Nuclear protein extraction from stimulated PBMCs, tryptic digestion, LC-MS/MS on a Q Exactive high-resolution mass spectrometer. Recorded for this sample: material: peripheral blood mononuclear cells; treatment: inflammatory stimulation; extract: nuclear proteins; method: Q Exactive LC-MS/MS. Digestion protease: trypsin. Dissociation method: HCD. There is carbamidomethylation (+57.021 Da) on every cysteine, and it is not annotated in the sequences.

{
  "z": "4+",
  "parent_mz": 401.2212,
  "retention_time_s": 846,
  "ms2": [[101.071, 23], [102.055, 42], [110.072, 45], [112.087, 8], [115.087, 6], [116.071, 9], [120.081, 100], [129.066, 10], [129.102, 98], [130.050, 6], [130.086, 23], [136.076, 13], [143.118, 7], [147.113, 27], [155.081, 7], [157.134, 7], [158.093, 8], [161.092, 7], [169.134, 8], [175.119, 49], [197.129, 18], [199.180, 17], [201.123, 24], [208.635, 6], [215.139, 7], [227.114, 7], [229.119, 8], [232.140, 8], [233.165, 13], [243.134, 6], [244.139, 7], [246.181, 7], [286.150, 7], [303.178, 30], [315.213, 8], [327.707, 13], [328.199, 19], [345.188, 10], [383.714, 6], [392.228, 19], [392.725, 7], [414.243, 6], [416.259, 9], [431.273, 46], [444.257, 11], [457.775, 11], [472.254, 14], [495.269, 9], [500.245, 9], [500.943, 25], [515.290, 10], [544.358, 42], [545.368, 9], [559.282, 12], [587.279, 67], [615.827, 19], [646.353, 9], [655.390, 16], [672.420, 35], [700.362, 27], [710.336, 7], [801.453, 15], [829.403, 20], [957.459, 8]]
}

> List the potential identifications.
1. TSRVEDLEQLKQR | firm, 99%

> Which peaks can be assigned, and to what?
y1 at 175.119, y2 at 303.178, y3 at 431.273, y4 at 544.358, y5 at 672.420, y6 at 801.453, y7 2+ at 457.775, y8 2+ at 515.290, y12 3+ at 500.943, b3 at 345.188, b4 at 444.257, y1-NH3 at 158.093, y2-NH3 at 286.150, y3-NH3 at 414.243, y5-NH3 at 655.390, y5-NH3 2+ at 328.199, y6-H2O 2+ at 392.228, a2 at 161.092, a4 at 416.259, internal SRVE at 472.254, internal RVED at 500.245, Q immonium at 101.071, E immonium at 102.055, R-NH3 immonium at 112.087

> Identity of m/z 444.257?
The signal at m/z 444.257 is annotated b4: the first 4 residues (TSRV), charge 1+.

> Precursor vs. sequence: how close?
The calculated m/z equals 401.2206; accordingly, the error equals +1.5 ppm.

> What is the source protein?
Pericentrin (PCNT, O95613), residues 495 to 507.

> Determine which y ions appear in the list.
y1, y2, y3, y4, y5, y6, y7, y8 and y12.